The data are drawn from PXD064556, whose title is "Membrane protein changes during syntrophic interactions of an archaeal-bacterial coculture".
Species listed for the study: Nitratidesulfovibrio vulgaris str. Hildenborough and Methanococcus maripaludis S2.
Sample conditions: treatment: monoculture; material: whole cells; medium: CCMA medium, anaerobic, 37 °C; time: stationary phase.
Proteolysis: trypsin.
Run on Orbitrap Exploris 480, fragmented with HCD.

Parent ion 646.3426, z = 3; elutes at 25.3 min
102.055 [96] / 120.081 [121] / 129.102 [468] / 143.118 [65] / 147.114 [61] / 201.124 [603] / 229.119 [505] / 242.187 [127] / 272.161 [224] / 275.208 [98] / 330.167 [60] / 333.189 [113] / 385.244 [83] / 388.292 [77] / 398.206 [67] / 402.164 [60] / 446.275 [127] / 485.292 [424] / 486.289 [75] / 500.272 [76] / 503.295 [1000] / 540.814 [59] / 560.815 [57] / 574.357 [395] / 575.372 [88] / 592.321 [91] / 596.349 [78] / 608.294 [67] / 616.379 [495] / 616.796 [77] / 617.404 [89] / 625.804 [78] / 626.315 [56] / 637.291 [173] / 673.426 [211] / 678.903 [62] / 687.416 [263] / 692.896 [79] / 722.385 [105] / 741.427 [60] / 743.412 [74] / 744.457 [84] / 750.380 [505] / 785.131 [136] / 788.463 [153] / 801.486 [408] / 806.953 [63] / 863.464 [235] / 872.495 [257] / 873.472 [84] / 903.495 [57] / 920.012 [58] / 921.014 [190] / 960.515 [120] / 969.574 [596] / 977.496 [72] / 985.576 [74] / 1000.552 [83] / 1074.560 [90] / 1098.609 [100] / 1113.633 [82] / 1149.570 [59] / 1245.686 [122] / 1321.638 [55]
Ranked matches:
* IAHEEGIINGDTAIGITGR | 99%
Elemental formula: C82H137N25O29 | Monoisotopic mass: 1936.0014 Da | Matched intensity: 42% | Bond coverage: 11 of 18 | Taxon: Methanococcus maripaludis | Measured neutral mass: 1936.006 Da
Marked peaks: 503.295: y5 | 750.380: b7 | 616.379: y6 | 485.292: y5-H2O | 687.416: y7 | 863.464: b8 | 272.161: int GIT | 637.291: b6 | 788.463: y8 | 446.275: y4 | 960.515: y10 | 333.189: y3 | 722.385: a7 | 102.055: E immonium | 1074.560: y11 | 385.244: int IGIT | 625.804: b12++ | 616.796: b12-H2O++ | 977.496: b9 | 1149.570: b11 | 903.495: y9 | 1321.638: b13